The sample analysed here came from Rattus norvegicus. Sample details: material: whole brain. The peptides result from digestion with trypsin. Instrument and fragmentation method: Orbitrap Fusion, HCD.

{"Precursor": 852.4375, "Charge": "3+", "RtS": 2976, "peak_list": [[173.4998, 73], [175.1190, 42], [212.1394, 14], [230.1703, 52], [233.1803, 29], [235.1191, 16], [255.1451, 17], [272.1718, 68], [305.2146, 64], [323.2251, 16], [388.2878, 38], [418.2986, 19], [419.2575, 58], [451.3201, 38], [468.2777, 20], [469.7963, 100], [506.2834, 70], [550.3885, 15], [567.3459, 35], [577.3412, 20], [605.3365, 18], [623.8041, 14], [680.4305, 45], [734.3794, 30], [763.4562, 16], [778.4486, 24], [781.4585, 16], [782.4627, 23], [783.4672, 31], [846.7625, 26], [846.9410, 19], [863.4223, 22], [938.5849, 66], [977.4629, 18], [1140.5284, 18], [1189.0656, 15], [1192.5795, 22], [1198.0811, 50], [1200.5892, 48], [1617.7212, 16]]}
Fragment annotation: 175.1190 is y1, 272.1718 is y2, 506.2834 is y4, 938.5849 is y5, 469.7963 is y5^2, 846.9410 is y12^2, 419.2575 is b1, 605.3365 is b2, 734.3794 is b3, 863.4223 is b4, 977.4629 is b6, 1140.5284 is b7, 1617.7212 is b11, 255.1451 is y2-NH3, 577.3412 is a2, 846.7625 is p-NH3^3, 235.1191 is int(PH), 305.2146 is cleaved tag
Peptide: [TMTpro]-NWEEGGYFNTDK[TMTpro]PHPR
Reliability: very strong, 99%
Competing matches: none
Modifications: a TMTpro tag on the N-terminus and a TMTpro tag on K12
Formula: C103[13C]14H169N27[15N]4O33
Share of listed intensity explained: 51%
Bond coverage: 10 of 15
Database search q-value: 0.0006
Measured neutral mass: 2554.291 Da
Order taken from the database: F8-D11, P13-H14